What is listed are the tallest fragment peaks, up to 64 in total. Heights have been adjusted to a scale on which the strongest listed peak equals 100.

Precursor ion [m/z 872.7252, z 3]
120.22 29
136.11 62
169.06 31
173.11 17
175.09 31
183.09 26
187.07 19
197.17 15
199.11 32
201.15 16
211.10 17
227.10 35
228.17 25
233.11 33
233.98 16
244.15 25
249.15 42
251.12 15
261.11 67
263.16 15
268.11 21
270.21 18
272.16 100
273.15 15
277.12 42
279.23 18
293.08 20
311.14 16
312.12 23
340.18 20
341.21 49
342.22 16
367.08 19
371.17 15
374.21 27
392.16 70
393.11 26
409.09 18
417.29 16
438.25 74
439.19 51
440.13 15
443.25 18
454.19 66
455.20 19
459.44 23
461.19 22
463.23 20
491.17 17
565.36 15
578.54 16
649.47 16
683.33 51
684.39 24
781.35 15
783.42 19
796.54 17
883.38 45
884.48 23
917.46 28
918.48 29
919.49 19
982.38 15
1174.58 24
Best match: FEDVYEPYISTGSFSINDLS[+79.9663]PR
Chance of being right: 99%
Modifications: phosphorylation on S20
Formula: C115H167N26O42P
Protein: X-linked retinitis pigmentosa GTPase regulator (Rpgr, Q9R0X5)
Position in protein: 377-398
Order not shown by the fragments: F1-E2, Y5-E6, P7-I16, N17-L19
What each peak is:
  136.11 immonium Y
  175.09 y1
  249.15 a2
  272.16 y2
  277.12 b2
  341.21 y3-98
  374.21 b3-18
  392.16 b3
  393.11 b3 isotope
  439.19 y3
  440.13 y3 isotope
  454.19 y4-98
  455.20 y4-98 isotope
  463.23 a4
  491.17 b4
  683.33 y6-98
  684.39 y6-98 isotope
  781.35 y6
  783.42 b6
  883.38 y8-98
  884.48 y8-98 isotope
  917.46 y16^2+
  918.48 b16^2+
  1174.58 y11-98

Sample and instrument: The sample was taken from Mus musculus. Measured on Orbitrap Fusion Lumos. Low-resolution MS/MS; allow 0.5 m/z on fragment masses.